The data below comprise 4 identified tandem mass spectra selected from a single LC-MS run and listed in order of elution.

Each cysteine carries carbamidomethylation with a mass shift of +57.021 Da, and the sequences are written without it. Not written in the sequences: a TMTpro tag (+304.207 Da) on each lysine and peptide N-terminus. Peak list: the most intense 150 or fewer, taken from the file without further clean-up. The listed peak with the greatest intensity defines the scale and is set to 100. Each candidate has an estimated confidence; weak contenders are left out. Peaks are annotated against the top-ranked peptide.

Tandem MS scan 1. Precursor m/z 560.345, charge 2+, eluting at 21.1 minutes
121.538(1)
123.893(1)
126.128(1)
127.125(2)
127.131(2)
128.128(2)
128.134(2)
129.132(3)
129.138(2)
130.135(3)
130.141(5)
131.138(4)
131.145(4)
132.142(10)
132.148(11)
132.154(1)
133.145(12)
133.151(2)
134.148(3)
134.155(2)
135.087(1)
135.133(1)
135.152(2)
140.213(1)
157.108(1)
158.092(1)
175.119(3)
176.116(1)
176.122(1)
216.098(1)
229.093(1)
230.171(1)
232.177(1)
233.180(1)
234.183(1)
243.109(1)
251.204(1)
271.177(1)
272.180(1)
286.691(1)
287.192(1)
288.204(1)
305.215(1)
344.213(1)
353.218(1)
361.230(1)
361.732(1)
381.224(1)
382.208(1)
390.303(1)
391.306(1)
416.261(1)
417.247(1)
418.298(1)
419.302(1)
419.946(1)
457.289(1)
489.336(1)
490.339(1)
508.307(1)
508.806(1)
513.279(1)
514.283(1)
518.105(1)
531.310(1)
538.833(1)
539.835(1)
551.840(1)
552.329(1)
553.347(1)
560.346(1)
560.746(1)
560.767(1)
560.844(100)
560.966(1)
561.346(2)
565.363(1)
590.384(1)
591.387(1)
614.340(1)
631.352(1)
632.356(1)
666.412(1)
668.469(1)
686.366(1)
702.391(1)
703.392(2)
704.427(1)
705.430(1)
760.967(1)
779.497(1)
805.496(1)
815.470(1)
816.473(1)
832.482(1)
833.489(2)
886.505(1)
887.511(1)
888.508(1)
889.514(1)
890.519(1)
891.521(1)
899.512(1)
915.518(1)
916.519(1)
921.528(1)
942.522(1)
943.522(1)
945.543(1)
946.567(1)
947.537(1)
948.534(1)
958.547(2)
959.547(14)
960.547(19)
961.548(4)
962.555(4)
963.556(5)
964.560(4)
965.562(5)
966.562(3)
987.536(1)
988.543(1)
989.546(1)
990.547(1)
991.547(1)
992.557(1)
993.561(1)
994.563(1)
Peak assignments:
m/z 133.145: tag reporter
m/z 132.148: tag reporter
m/z 132.142: tag reporter
m/z 130.141: tag reporter
m/z 131.138: tag reporter
m/z 131.145: tag reporter
m/z 175.119: y1+
m/z 130.135: tag reporter
m/z 129.132: tag reporter
m/z 134.148: tag reporter
m/z 128.134: tag reporter
m/z 135.152: tag reporter
m/z 128.128: tag reporter
m/z 129.138: tag reporter
m/z 127.131: tag reporter
m/z 133.151: tag reporter
m/z 134.155: tag reporter
m/z 127.125: tag reporter
m/z 126.128: tag reporter
m/z 418.298: b1+
m/z 702.391: y6+
m/z 489.336: b2+
m/z 158.092: y1-NH3+
m/z 390.303: a1+
m/z 832.482: b5+
m/z 590.384: b3+
m/z 704.427: b4+
m/z 490.339: b2+ 13C
m/z 176.122: y1+ 13C
m/z 591.387: b3+ 13C
m/z 271.177: y2-NH3+
m/z 305.215: tag ion
m/z 288.204: y2+
m/z 513.279: y4-NH3+
m/z 416.261: y3+
m/z 631.352: y5+
m/z 157.108: y1-H2O+
m/z 391.306: a1+ 13C
m/z 132.154: tag reporter
m/z 560.346: parent++
m/z 272.180: y2-NH3+ 13C
Peptide candidates: {"IATNQLR": "good, 90%"}
Modified residues: only the fixed ones | Bond coverage: 6 of 6 | Source protein: Ras-specific guanine nucleotide-releasing factor 2 (Rasgrf2, P70392) | Order taken from the database: none

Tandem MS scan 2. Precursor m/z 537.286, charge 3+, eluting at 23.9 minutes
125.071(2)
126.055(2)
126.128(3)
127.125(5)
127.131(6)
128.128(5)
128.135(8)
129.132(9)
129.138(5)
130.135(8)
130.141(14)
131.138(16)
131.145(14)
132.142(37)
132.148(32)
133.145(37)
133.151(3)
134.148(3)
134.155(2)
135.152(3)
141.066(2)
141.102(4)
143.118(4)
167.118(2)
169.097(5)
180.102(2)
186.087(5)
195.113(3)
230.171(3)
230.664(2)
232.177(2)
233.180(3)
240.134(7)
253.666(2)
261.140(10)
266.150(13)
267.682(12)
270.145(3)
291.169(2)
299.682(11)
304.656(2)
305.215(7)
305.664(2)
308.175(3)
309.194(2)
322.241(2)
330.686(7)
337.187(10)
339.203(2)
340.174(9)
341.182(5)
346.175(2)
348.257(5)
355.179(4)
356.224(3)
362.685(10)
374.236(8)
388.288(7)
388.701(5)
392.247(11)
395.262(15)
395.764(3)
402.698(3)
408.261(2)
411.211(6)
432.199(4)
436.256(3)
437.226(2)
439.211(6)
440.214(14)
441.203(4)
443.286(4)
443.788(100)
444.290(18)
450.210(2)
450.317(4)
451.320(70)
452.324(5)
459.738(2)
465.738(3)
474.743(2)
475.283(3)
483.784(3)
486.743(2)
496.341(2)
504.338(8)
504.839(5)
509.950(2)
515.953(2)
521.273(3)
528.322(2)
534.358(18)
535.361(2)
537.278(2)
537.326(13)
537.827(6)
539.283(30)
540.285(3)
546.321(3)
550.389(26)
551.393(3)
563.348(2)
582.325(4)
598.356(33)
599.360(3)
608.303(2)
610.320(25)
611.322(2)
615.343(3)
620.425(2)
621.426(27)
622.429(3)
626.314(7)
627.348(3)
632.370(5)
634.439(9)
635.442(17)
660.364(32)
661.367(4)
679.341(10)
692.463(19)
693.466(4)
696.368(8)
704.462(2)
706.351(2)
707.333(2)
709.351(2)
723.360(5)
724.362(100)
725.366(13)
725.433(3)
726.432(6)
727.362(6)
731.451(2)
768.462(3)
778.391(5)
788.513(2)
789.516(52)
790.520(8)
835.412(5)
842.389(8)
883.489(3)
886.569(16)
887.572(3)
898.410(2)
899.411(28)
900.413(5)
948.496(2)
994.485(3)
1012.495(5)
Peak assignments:
m/z 451.320: y1+
m/z 133.145: tag reporter
m/z 132.142: tag reporter
m/z 598.356: y2+
m/z 132.148: tag reporter
m/z 539.283: b2+
m/z 899.411: b6+
m/z 534.358: y2-CH4SO+
m/z 131.138: tag reporter
m/z 131.145: tag reporter
m/z 130.141: tag reporter
m/z 267.682: y2-CH4SO++
m/z 299.682: y2++
m/z 392.247: b1+
m/z 129.132: tag reporter
m/z 842.389: b5+
m/z 130.135: tag reporter
m/z 128.135: tag reporter
m/z 626.314: b3+
m/z 305.215: tag ion
m/z 127.131: tag reporter
m/z 727.362: b4+
m/z 128.128: tag reporter
m/z 452.324: y1+ 13C
m/z 127.125: tag reporter
m/z 129.138: tag reporter
m/z 900.413: b6+ 13C
m/z 835.412: b6-CH4SO+
m/z 1012.495: b7+
m/z 778.391: b5-CH4SO+
m/z 994.485: b7-H2O+
m/z 135.152: tag reporter
m/z 475.283: b2-CH4SO+
m/z 883.489: y5+
m/z 521.273: b2-H2O+
m/z 599.360: y2+ 13C
m/z 540.285: b2+ 13C
m/z 126.128: tag reporter
m/z 134.148: tag reporter
m/z 133.151: tag reporter
m/z 768.462: y4+
m/z 356.224: y3++
m/z 134.155: tag reporter
m/z 704.462: y4-CH4SO+
m/z 608.303: b3-H2O+
m/z 535.361: y2-CH4SO+ 13C
m/z 709.351: b4-H2O+
m/z 515.953: parent-CH4SO+++
m/z 291.169: y2-NH3++
m/z 948.496: b7-CH4SO+
Peptide candidates: {"SM[Oxidation]STDGLM[Oxidation]K": "firm, 99%"}
Modified residues: oxidation on M2 and oxidation on M8 | Bond coverage: 8 of 8 | Source protein: Citrate synthase, mitochondrial (Cs, Q9CZU6) | Order taken from the database: none
Probably co-isolated: SM[Oxidation]ANPPAAVK (3+, m/z 537.31): y2+ 550.389, b3+ 610.320, y3+ 621.426, y4+ 692.463, b4+ 724.362, y5+ 789.516, y6+ 886.569

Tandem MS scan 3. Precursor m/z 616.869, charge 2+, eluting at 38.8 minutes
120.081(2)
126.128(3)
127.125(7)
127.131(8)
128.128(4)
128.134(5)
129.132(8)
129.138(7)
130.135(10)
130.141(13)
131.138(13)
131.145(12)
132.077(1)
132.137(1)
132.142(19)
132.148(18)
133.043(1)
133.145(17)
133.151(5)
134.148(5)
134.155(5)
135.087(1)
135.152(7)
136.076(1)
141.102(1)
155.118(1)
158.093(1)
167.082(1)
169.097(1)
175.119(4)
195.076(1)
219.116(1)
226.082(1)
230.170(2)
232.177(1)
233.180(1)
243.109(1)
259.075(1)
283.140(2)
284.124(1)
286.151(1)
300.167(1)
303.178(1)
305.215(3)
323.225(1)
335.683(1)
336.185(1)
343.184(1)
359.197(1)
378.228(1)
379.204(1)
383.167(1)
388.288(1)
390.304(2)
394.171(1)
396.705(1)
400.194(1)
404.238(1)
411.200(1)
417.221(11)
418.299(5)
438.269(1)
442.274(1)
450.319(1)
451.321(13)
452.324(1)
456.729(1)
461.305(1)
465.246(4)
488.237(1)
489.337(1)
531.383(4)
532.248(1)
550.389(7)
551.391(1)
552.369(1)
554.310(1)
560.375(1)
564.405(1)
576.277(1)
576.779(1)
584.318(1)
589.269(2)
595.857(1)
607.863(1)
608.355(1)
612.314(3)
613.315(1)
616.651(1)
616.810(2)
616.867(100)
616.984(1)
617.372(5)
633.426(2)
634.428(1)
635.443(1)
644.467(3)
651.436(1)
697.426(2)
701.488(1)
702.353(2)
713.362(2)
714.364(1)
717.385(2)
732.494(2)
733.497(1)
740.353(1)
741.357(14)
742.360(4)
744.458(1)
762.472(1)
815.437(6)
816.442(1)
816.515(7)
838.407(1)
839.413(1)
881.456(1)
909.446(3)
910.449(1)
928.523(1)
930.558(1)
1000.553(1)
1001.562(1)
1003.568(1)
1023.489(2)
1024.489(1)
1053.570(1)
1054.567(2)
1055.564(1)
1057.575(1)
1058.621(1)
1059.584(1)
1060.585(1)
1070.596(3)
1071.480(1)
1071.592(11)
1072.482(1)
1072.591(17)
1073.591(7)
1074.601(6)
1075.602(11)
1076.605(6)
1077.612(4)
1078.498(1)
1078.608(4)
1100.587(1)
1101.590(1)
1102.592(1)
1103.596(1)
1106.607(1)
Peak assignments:
m/z 616.867: parent++
m/z 132.142: tag reporter
m/z 132.148: tag reporter
m/z 133.145: tag reporter
m/z 131.138: tag reporter
m/z 130.141: tag reporter
m/z 131.145: tag reporter
m/z 417.221: y3+
m/z 130.135: tag reporter
m/z 129.132: tag reporter
m/z 127.131: tag reporter
m/z 135.152: tag reporter
m/z 816.515: b5+
m/z 127.125: tag reporter
m/z 129.138: tag reporter
m/z 815.437: y7+
m/z 128.134: tag reporter
m/z 134.148: tag reporter
m/z 133.151: tag reporter
m/z 134.155: tag reporter
m/z 418.299: b1+
m/z 617.372: parent++ 13C
m/z 175.119: y1+
m/z 128.128: tag reporter
m/z 531.383: b2+
m/z 305.215: tag ion
m/z 644.467: b3+
m/z 126.128: tag reporter
m/z 702.353: y6+
m/z 589.269: y5+
m/z 390.304: a1+
m/z 400.194: y3-NH3+
m/z 930.558: b6+
m/z 607.863: parent-H2O++
m/z 701.488: b4+
m/z 158.093: y1-NH3+
m/z 1058.621: b7+
m/z 303.178: y2+
m/z 816.442: y7+ 13C
m/z 608.355: parent-NH3++
m/z 132.137: tag reporter
m/z 532.248: y4+
m/z 286.151: y2-NH3+
Peptide candidates: {"ILLGDNQR": "firm, 99%"}
Modified residues: only the fixed ones | Bond coverage: 7 of 7 | Source protein: Spermatogenesis-associated protein 2-like protein (Spata2l, Q8BNN1) | Order taken from the database: none

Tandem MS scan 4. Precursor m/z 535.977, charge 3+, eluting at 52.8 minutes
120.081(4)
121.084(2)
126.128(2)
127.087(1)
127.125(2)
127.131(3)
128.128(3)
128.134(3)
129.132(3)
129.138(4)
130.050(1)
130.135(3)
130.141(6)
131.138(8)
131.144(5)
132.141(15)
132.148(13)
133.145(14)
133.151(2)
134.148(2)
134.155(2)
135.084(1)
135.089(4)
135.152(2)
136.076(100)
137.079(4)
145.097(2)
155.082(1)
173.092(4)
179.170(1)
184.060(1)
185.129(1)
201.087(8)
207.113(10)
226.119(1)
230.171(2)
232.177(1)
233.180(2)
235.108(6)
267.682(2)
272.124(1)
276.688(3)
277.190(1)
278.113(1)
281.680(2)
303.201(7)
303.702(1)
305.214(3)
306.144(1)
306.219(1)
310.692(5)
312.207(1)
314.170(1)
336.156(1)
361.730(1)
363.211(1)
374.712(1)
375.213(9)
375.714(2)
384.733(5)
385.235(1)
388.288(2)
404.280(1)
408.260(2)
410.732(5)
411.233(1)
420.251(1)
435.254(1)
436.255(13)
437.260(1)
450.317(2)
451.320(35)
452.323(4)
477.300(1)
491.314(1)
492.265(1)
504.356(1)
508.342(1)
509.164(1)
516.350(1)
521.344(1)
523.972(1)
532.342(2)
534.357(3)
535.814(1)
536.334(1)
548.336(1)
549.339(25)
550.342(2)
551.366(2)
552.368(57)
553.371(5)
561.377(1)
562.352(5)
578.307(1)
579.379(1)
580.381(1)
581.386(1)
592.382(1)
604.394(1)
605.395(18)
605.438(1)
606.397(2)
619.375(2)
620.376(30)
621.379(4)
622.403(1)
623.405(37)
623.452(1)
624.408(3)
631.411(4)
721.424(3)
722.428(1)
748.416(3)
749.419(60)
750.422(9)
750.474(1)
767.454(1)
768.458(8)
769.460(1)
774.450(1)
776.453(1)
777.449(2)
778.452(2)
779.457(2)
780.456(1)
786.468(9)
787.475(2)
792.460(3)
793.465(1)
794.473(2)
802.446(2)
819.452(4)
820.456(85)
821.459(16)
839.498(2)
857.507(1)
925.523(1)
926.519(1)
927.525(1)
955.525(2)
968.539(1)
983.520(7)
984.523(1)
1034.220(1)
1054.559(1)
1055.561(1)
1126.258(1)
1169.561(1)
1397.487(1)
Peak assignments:
m/z 136.076: Imm-Y
m/z 820.456: b5+
m/z 749.419: b4+
m/z 552.368: y2+
m/z 623.405: y3+
m/z 451.320: y1+
m/z 620.376: b3+
m/z 549.339: b2+
m/z 605.395: y3-H2O+
m/z 821.459: b5+ 13C
m/z 132.141: tag reporter
m/z 133.145: tag reporter
m/z 132.148: tag reporter
m/z 436.255: b1+
m/z 207.113: AY-CO internal
m/z 750.422: b4+ 13C
m/z 786.468: y4+
m/z 201.087: AE internal
m/z 131.138: tag reporter
m/z 768.458: y4-H2O+
m/z 983.520: b6+
m/z 303.201: y3-H2O++
m/z 130.141: tag reporter
m/z 235.108: AY internal
m/z 553.371: y2+ 13C
m/z 131.144: tag reporter
m/z 384.733: y4-H2O++
m/z 621.379: b3+ 13C
m/z 129.138: tag reporter
m/z 173.092: AT internal
m/z 137.079: Imm-Y 13C
m/z 452.323: y1+ 13C
m/z 624.408: y3+ 13C
m/z 721.424: a4+
m/z 130.135: tag reporter
m/z 127.131: tag reporter
m/z 128.128: tag reporter
m/z 534.357: y2-H2O+
m/z 129.132: tag reporter
m/z 305.214: tag ion
m/z 792.460: a5+
m/z 128.134: tag reporter
m/z 276.688: y2++
m/z 550.342: b2+ 13C
m/z 127.125: tag reporter
m/z 606.397: y3-H2O+ 13C
m/z 135.152: tag reporter
m/z 839.498: y5-H2O+
m/z 134.148: tag reporter
m/z 802.446: b5-H2O+
m/z 133.151: tag reporter
m/z 955.525: a6+
m/z 134.155: tag reporter
m/z 145.097: AT-CO internal
m/z 787.475: y4+ 13C
m/z 267.682: y2-H2O++
m/z 408.260: a1+
m/z 126.128: tag reporter
m/z 521.344: a2+
m/z 336.156: YAT internal
m/z 1054.559: b7+
m/z 303.702: y3-H2O++ 13C
m/z 769.460: y4-H2O+ 13C
m/z 857.507: y5+
m/z 984.523: b6+ 13C
m/z 420.251: y5-H2O++
m/z 155.082: AT-H2O internal
m/z 272.124: AEA internal
m/z 592.382: a3+
m/z 306.144: AYA internal
m/z 277.190: y2++ 13C
m/z 185.129: IA internal
m/z 314.170: IAE internal
m/z 1055.561: b7+ 13C
m/z 968.539: y6-H2O+
m/z 437.260: b1+ 13C
m/z 312.207: y3++
m/z 306.219: tag ion 13C
m/z 793.465: a5+ 13C
m/z 722.428: a4+ 13C
m/z 385.235: y4-H2O++ 13C
Peptide candidates: {"MIAEAYATK": "firm, 99%"}
Modified residues: only the fixed ones | Bond coverage: 8 of 8 | Source protein: Tetratricopeptide repeat protein 7B (Ttc7b, E9Q6P5) | Order taken from the database: none

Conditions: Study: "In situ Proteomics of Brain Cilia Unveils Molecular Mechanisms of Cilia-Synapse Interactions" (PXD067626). Organism: Mus musculus. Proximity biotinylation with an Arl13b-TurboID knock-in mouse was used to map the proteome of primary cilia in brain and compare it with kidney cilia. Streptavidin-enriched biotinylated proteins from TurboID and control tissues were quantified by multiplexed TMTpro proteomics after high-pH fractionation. Sample conditions: extract: streptavidin-enriched biotinylated proteins; fraction: fraction 7. The digestion used trypsin. The data were collected using HCD fragmentation.